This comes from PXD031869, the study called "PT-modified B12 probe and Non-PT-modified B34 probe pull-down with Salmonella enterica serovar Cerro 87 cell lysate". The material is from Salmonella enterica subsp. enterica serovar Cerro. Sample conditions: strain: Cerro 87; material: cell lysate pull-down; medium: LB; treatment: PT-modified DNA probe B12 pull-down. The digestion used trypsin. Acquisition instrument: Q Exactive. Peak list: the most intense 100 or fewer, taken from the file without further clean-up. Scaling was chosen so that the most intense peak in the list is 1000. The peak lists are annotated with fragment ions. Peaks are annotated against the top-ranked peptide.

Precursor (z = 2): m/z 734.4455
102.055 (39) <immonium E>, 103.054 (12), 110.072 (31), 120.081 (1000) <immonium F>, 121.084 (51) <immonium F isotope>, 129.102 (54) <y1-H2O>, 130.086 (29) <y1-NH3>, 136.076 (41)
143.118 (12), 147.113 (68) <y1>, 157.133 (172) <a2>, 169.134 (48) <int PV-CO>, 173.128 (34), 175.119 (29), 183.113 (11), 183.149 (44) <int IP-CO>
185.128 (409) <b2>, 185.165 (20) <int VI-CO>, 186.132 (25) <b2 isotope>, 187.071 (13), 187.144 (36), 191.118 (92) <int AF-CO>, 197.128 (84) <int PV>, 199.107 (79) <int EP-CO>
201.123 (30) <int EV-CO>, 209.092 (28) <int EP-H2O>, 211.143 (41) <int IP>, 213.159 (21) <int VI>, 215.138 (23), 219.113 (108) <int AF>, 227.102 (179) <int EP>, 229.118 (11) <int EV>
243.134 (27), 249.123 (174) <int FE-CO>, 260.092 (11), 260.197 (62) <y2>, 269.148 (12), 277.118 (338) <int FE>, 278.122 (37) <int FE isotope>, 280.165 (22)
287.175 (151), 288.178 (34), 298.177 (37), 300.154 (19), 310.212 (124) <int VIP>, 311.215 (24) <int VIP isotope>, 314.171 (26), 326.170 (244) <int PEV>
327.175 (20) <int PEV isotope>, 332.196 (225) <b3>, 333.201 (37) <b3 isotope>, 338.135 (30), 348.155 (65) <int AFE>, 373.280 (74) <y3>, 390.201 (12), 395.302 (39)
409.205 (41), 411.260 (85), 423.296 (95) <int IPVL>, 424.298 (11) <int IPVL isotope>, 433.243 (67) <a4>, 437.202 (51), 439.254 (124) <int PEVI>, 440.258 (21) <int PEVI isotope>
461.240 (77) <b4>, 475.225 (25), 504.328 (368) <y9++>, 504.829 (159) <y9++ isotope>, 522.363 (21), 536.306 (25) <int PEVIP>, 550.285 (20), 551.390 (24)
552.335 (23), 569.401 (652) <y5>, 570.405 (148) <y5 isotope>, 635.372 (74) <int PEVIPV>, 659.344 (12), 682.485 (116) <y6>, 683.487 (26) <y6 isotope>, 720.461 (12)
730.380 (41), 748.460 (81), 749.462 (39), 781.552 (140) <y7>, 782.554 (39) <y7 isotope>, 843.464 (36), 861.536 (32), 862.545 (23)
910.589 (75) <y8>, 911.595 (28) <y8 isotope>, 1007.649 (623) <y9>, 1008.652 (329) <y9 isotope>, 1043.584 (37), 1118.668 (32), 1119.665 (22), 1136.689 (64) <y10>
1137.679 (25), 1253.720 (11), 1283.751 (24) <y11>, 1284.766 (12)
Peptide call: LAFEPEVIPVLLK (confidence 99%)
Theoretical neutral mass: 1466.8749 Da; Error: +1.1 ppm; Intensity explained: 84%; Backbone bonds with an ion: 10 of 12; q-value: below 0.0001; Neutral mass: 1466.876 Da; Residues the ladder does not order: L1-A2, P9-V10